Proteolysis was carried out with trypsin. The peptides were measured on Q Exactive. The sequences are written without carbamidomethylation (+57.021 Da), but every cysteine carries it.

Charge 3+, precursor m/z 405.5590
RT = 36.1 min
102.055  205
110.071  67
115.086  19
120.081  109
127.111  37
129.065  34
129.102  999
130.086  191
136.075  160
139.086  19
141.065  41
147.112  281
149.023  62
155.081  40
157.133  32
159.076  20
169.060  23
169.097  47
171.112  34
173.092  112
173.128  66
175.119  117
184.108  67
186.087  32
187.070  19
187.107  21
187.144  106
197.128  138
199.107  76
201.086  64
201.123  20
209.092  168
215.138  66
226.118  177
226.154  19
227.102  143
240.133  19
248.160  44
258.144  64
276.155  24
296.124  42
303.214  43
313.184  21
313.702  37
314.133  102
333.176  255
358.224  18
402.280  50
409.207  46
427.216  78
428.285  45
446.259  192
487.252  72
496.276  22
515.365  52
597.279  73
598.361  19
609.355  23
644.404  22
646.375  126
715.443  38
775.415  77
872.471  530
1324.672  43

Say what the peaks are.
y1 +K	147.112
y2 +E	276.155
y3 +G	333.176
y4 +L	446.259
y6 +SL	646.375
y7 +E	775.415
y8 +P	872.471
y1-H2O	129.102
y1-NH3	130.086
y2-H2O	258.144
a2	187.107
internal-PES-H2O	296.124
internal-PES	314.133
internal-PESL	427.216
imm. E	102.055

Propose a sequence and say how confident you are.
  VDKPESLLGEK, 0.99
Apparently also in the isolation window: ELEEAELVKR [z=3] - y1 175.119, y2 303.214, y3 402.280, y4 515.365, y5 644.404, y6 715.443